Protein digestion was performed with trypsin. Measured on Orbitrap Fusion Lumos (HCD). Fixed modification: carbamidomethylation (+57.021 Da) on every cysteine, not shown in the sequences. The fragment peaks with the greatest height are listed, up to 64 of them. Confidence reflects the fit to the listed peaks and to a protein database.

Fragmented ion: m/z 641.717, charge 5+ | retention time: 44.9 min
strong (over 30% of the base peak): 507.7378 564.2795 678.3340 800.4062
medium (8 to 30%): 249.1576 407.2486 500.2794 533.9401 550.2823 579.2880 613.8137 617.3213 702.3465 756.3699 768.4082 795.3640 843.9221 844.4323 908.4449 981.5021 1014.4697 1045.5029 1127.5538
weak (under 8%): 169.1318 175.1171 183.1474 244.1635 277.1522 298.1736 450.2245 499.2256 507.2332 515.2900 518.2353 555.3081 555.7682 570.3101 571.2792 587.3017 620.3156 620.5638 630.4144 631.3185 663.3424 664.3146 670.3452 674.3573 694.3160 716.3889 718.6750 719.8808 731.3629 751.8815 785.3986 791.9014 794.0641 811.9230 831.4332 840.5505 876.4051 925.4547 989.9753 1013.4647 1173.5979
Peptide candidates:
1) RIHYSQNDLVEYSPVTEKHLTDGM[+15.9949]TVR - high, 99%
Theoretical neutral mass: 3203.5670 Da
Share of listed intensity explained: 72%
Backbone bonds with an ion: 19 of 26
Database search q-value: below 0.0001
Neutral mass: 3203.549 Da
Peak labels:
175.1171 → y1+
298.1736 → PVT internal
407.2486 → b3+
450.2245 → b7++
499.2256 → b8-NH3++
507.7378 → b8++
515.2900 → y5-CH4SO+
533.9401 → y14+++
555.3081 → PVTEK internal
555.7682 → b9-NH3++
564.2795 → b9++
570.3101 → b4+
579.2880 → y5+
587.3017 → y10++
613.8137 → b10++
670.3452 → y12-CH4SO++
678.3340 → b11++
694.3160 → y6+
702.3465 → y12++
719.8808 → y13-CH4SO++
731.3629 → y7-CH4SO+
751.8815 → y13++
768.4082 → y14-CH4SO++
785.3986 → b6+
795.3640 → y7+
800.4062 → y14++
811.9230 → y15-CH4SO++
843.9221 → y15++
908.4449 → y8+
925.4547 → y16++
981.5021 → y9-CH4SO+
989.9753 → y17++
1014.4697 → b8+
1045.5029 → y9+
1127.5538 → b9+
1173.5979 → y10+